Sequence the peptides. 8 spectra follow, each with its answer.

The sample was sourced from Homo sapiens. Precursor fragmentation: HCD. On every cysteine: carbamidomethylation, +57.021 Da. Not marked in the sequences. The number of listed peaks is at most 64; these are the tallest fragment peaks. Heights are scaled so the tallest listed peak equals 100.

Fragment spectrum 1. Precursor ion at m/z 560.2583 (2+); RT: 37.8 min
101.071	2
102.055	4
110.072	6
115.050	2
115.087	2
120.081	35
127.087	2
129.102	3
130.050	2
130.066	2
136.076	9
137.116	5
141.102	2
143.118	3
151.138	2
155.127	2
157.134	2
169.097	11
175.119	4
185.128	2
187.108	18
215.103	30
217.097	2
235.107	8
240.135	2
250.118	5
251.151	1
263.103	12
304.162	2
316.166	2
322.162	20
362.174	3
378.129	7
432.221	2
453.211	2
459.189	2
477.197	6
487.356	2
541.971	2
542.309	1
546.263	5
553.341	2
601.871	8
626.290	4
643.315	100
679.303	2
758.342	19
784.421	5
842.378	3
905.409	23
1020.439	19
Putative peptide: VDFDPNQER
Est. probability: 0.99
Bonds covered: 8 of 8
Peaks accounted for: 101.071 = Q immonium | 102.055 = E immonium | 120.081 = F immonium | 175.119 = y1+ | 187.108 = a2+ | 215.103 = b2+ | 235.107 = int(DF-CO) | 263.103 = int(DF) | 304.162 = y2+ | 322.162 = y5++ | 362.174 = b3+ | 378.129 = int(DFD) | 432.221 = y3+ | 453.211 = y7++ | 459.189 = b4-H2O+ | 477.197 = b4+ | 546.263 = y4+ | 626.290 = y5-NH3+ | 643.315 = y5+ | 758.342 = y6+ | 905.409 = y7+ | 1020.439 = y8+

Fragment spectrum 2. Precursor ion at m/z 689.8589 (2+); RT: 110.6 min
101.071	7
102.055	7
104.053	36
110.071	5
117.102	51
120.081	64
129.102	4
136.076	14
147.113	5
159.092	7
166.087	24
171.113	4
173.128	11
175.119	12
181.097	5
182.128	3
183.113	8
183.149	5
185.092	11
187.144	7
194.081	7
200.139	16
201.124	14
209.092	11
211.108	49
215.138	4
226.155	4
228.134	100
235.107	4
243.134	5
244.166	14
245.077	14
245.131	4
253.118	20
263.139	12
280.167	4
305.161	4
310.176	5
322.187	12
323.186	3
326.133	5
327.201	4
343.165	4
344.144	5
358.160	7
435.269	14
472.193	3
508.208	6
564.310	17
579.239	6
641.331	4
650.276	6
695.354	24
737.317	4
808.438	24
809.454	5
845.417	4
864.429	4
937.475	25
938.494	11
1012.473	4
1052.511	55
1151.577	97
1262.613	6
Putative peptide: VQVDELMEIFR
Est. probability: 0.99
Bonds covered: 9 of 10
Peaks accounted for: 101.071 = Q immonium | 102.055 = E immonium | 104.053 = M immonium | 120.081 = F immonium | 175.119 = y1+ | 200.139 = a2+ | 211.108 = b2-NH3+ | 215.138 = int(EL-CO) | 228.134 = b2+ | 243.134 = int(EL) | 245.077 = int(DE) | 245.131 = int(LM) | 305.161 = y2-NH3+ | 310.176 = b3-NH3+ | 322.187 = y2+ | 326.133 = int(VDE-H2O) | 327.201 = b3+ | 344.144 = int(VDE) | 358.160 = int(DEL) | 435.269 = y3+ | 564.310 = y4+ | 695.354 = y5+ | 808.438 = y6+ | 937.475 = y7+ | 1052.511 = y8+ | 1151.577 = y9+ | 1262.613 = y10-NH3+

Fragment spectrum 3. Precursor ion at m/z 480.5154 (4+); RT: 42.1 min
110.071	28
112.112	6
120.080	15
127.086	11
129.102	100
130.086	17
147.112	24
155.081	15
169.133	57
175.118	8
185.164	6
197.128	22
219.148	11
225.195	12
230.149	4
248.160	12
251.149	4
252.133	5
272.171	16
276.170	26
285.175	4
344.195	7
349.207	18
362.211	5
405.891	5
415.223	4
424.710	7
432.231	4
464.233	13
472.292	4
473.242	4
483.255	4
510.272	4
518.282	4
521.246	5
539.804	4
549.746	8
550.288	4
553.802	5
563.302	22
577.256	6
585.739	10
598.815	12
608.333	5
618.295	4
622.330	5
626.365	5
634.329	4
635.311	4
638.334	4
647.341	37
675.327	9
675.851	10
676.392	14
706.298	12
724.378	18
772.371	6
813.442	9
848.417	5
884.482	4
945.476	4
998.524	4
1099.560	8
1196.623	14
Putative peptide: PVFKPGPPTNAHIVDTTK
Est. probability: 0.99
Bonds covered: 16 of 17
Peaks accounted for: 110.071 = H immonium | 120.080 = F immonium | 127.086 = int(PG-CO) | 129.102 = y1-H2O+ | 130.086 = y1-NH3+ | 147.112 = y1+ | 155.081 = int(PG) | 169.133 = a2+ | 197.128 = b2+ | 230.149 = y2-H2O+ | 248.160 = y2+ | 251.149 = int(HI) | 252.133 = int(PGP) | 276.170 = b5-H2O++ | 285.175 = b5++ | 344.195 = b3+ | 349.207 = y3+ | 362.211 = b7++ | 415.223 = b12+++ | 464.233 = y4+ | 472.292 = b4+ | 483.255 = y14+++ | 518.282 = b10++ | 521.246 = int(PTNAH) | 550.288 = y10++ | 553.802 = b11++ | 563.302 = y5+ | 598.815 = y11++ | 618.295 = int(PPTNAH) | 622.330 = b12++ | 626.365 = b6+ | 634.329 = int(PTNAHI) | 638.334 = y12-H2O++ | 647.341 = y12++ | 675.851 = y13++ | 724.378 = y14++ | 813.442 = y7+ | 884.482 = y8+ | 998.524 = y9+ | 1099.560 = y10+ | 1196.623 = y11+

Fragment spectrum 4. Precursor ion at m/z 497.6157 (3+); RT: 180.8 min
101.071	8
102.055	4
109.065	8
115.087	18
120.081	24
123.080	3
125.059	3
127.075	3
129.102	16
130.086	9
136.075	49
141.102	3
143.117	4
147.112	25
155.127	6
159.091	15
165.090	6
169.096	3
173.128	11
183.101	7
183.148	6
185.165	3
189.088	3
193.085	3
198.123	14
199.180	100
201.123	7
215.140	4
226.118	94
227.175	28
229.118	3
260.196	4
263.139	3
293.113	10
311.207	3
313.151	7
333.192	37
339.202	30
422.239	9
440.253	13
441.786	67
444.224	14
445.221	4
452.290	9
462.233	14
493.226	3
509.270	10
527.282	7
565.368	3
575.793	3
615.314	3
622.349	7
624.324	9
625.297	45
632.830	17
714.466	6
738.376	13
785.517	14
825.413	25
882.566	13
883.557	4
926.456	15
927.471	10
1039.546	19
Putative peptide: LIPQITSIYEWK
Est. probability: 0.99
Bonds covered: 9 of 11
Peaks accounted for: 101.071 = Q immonium | 102.055 = E immonium | 129.102 = y1-H2O+ | 130.086 = y1-NH3+ | 136.075 = Y immonium | 147.112 = y1+ | 159.091 = W immonium | 173.128 = int(SI-CO) | 189.088 = int(TS) | 198.123 = int(PQ-CO) | 199.180 = a2+ | 201.123 = int(SI) | 215.140 = int(IT) | 226.118 = int(PQ) | 227.175 = b2+ | 293.113 = int(YE) | 313.151 = y4++ | 333.192 = y2+ | 339.202 = int(IPQ) | 440.253 = int(PQIT) | 444.224 = y3-H2O+ | 452.290 = b4+ | 462.233 = y3+ | 493.226 = int(SIYE) | 527.282 = int(PQITS) | 565.368 = b5+ | 575.793 = y9-NH3++ | 624.324 = y10-NH3++ | 625.297 = y4+ | 632.830 = y10++ | 738.376 = y5+ | 825.413 = y6+ | 926.456 = y7+ | 1039.546 = y8+

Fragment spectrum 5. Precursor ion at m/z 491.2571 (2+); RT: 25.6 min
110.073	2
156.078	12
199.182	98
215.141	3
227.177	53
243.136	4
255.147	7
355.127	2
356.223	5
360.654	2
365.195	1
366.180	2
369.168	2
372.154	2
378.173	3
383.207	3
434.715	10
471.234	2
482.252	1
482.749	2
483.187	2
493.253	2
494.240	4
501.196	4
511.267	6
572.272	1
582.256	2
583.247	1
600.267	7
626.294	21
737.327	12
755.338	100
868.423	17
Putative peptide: LLEDQQVH
Est. probability: 0.99
Bonds covered: 7 of 7
Peaks accounted for: 110.073 = H immonium | 156.078 = y1+ | 199.182 = a2+ | 215.141 = int(LE-CO) | 227.177 = b2+ | 243.136 = int(LE) | 255.147 = y2+ | 356.223 = b3+ | 365.195 = y3-H2O+ | 366.180 = y3-NH3+ | 369.168 = y6-H2O++ | 372.154 = int(DQQ) | 378.173 = y6++ | 383.207 = y3+ | 434.715 = y7++ | 482.252 = precursor-H2O++ | 482.749 = precursor-NH3++ | 493.253 = y4-H2O+ | 494.240 = y4-NH3+ | 501.196 = int(EDQQ) | 511.267 = y4+ | 626.294 = y5+ | 737.327 = y6-H2O+ | 755.338 = y6+ | 868.423 = y7+

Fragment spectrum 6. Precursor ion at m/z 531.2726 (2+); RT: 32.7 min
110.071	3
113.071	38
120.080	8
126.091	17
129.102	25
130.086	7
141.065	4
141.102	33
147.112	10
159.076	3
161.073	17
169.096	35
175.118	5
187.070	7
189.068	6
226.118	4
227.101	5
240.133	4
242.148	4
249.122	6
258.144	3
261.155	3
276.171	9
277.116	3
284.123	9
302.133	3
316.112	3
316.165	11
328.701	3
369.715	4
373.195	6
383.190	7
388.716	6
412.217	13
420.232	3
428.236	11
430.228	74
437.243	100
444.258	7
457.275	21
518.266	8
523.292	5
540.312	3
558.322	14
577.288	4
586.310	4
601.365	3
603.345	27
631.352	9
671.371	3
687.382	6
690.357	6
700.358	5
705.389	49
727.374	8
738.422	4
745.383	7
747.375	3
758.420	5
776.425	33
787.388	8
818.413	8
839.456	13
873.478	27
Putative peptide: GMPAFKPGEK
Est. probability: 0.99
Bonds covered: 6 of 9
Peaks accounted for: 120.080 = F immonium | 129.102 = y1-H2O+ | 130.086 = y1-NH3+ | 141.102 = int(PA-CO) | 147.112 = y1+ | 159.076 = int(GE-CO) | 161.073 = a2+ | 169.096 = int(PA) | 187.070 = int(GE) | 189.068 = b2+ | 258.144 = y2-H2O+ | 276.171 = int(FK) | 284.123 = int(PGE) | 316.165 = int(PAF) | 388.716 = y7++ | 412.217 = y4-H2O+ | 428.236 = y8-H2O++ | 430.228 = y4+ | 437.243 = y8++ | 444.258 = int(PAFK) | 540.312 = y5-H2O+ | 558.322 = y5+ | 687.382 = y6-H2O+ | 705.389 = y6+ | 758.420 = y7-H2O+ | 776.425 = y7+ | 873.478 = y8+

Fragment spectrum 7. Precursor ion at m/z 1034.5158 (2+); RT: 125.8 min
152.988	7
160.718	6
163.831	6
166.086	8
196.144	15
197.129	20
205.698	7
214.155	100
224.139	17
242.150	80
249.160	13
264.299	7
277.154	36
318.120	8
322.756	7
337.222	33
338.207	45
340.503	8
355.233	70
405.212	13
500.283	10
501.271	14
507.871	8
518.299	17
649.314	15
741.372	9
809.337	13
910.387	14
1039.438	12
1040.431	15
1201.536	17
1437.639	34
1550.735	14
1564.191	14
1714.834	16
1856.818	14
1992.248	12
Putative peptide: QILYLGDLLETCHFQAF
Est. probability: 0.99
Bonds covered: 9 of 16
Peaks accounted for: 166.086 = y1+ | 214.155 = a2+ | 224.139 = b2-H2O+ | 242.150 = b2+ | 249.160 = int(LY-CO) | 277.154 = int(LY) | 337.222 = b3-H2O+ | 338.207 = b3-NH3+ | 355.233 = b3+ | 500.283 = b4-H2O+ | 501.271 = b4-NH3+ | 518.299 = b4+ | 649.314 = y5+ | 809.337 = y6+ | 910.387 = y7+ | 1039.438 = y8+ | 1437.639 = y12+ | 1550.735 = y13+

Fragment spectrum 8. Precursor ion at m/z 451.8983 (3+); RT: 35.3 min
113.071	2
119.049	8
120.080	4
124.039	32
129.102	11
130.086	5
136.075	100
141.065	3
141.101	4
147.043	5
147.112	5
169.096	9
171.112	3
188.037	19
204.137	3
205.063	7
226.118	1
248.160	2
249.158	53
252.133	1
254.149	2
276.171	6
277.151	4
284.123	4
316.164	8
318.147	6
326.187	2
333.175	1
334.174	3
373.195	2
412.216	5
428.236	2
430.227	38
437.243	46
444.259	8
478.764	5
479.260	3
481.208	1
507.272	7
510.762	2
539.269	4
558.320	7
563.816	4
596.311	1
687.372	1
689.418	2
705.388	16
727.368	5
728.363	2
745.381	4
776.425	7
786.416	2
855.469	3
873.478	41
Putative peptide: YLGM(+15.99)PAFKPGEK
Est. probability: 0.99
Bonds covered: 9 of 11
Peaks accounted for: 120.080 = F immonium | 129.102 = y1-H2O+ | 130.086 = y1-NH3+ | 136.075 = Y immonium | 141.101 = int(PA-CO) | 147.112 = y1+ | 169.096 = int(PA) | 171.112 = int(LG) | 205.063 = int(GM(+15.99)) | 249.158 = a2+ | 276.171 = int(FK) | 277.151 = b2+ | 284.123 = int(PGE) | 316.164 = b3-H2O+ | 318.147 = int(LGM(+15.99)) | 333.175 = y3+ | 334.174 = b3+ | 412.216 = y4-H2O+ | 428.236 = y8-H2O++ | 430.227 = y4+ | 437.243 = y8++ | 444.259 = int(PAFK) | 478.764 = y9-CH4SO++ | 481.208 = b4+ | 507.272 = y10-CH4SO++ | 510.762 = y9++ | 539.269 = y10++ | 558.320 = y5+ | 687.372 = y6-H2O+ | 705.388 = y6+ | 776.425 = y7+ | 855.469 = y8-H2O+ | 873.478 = y8+